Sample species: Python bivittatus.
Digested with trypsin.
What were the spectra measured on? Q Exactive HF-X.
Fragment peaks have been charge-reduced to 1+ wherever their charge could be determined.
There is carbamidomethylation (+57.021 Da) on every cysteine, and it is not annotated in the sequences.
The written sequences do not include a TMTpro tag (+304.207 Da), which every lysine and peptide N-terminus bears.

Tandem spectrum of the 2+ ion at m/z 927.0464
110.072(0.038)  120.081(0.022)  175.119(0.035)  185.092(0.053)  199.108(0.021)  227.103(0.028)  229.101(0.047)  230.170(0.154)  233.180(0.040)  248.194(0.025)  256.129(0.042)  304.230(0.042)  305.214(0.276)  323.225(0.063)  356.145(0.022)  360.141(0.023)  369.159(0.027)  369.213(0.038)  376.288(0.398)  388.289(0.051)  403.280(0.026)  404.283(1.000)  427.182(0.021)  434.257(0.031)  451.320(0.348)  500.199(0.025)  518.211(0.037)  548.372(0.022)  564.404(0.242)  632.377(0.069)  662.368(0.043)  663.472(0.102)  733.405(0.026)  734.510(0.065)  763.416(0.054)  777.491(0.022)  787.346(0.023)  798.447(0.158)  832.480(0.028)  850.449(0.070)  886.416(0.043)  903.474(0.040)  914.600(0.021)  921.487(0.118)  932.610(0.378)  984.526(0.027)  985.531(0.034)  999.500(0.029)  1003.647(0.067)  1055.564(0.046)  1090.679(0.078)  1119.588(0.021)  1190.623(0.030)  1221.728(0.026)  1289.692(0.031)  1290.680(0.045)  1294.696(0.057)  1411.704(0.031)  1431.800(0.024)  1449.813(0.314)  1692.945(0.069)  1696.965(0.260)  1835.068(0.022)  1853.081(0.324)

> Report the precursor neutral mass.
Taking the proton mass 1.00728 off the m/z and then multiplying by 2 gives 1852.078 Da.

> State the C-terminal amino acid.
Lysine, i.e. K.

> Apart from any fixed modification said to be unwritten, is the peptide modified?
No, none to report.

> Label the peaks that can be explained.
451.32: y1 | 564.40: y2 | 663.47: y3 | 734.51: y4 | 932.61: y6 | 1003.65: y7 | 1090.68: y8 | 1221.73: y9 | 1449.81: y11 | 404.28: b1 | 632.38: b3 | 763.42: b4 | 850.45: b5 | 921.49: b6 | 1119.59: b8 | 1190.62: b9 | 1289.69: b10 | 914.60: y6-18 | 1431.80: y11-18 | 903.47: b6-18 | 376.29: a1 | 1853.08: parent | 199.11: int(PT) | 229.10: int(PM) | 256.13: int(SAP) | 360.14: int(PMM) | 369.21: int(PTAV) | 518.21: int(PMMSA) | 305.21: tag ion

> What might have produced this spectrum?
VPMMSAPTAVLK (prob. 99%)

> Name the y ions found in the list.
y1, y2, y3, y4, y6, y7, y8, y9 and y11.

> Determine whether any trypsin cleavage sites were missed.
Missed cleavages: none.